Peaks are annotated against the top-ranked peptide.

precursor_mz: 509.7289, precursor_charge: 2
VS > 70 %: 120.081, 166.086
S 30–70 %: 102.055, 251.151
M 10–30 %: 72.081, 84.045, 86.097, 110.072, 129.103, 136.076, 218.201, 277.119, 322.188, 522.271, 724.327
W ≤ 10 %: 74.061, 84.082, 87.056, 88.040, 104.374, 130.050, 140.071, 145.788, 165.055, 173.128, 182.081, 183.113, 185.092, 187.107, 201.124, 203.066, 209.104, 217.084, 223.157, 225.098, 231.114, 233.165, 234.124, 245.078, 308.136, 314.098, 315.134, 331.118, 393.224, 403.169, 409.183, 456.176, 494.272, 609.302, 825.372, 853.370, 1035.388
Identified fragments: [(166.086, "y(1) +F"), (251.151, "b(2) +LH"), (322.188, "b(3) +A"), (393.224, "b(4) +A"), (522.271, "b(5) +E"), (609.302, "b(6) +S"), (724.327, "b(7) +D"), (853.370, "b(8) +E"), (277.119, "y(2)-H2O"), (223.157, "a(2)"), (494.272, "a(5)"), (825.372, "a(8)"), (203.066, "internal SD"), (209.104, "internal HA"), (217.084, "internal ES"), (245.078, "internal DE"), (409.183, "internal HAAE"), (84.045, "imm(E-H2O)"), (86.097, "imm(L/I)"), (88.040, "imm(D)"), (102.055, "imm(E)"), (110.072, "imm(H)"), (120.081, "imm(F)")]
Possible peptides:
1. LHAAESDEF (prob. 0.99)
Monoisotopic mass: 1017.4403 Da | Explained intensity: 76% | Bond coverage: 7 of 8 | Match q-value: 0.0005 | Protein: Cell division cycle protein 27 homolog (CDC27, P30260) | Residues: 816-824 | Order not shown by the fragments: L1-H2

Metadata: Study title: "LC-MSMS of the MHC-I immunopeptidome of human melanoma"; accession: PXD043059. Taxonomy: Homo sapiens. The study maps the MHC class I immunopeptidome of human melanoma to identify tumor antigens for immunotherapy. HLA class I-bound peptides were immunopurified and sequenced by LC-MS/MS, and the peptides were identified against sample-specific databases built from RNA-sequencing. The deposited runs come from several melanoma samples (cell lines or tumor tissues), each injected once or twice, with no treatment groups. Undigested sample; no protease applied. Which instrument? orbitrap.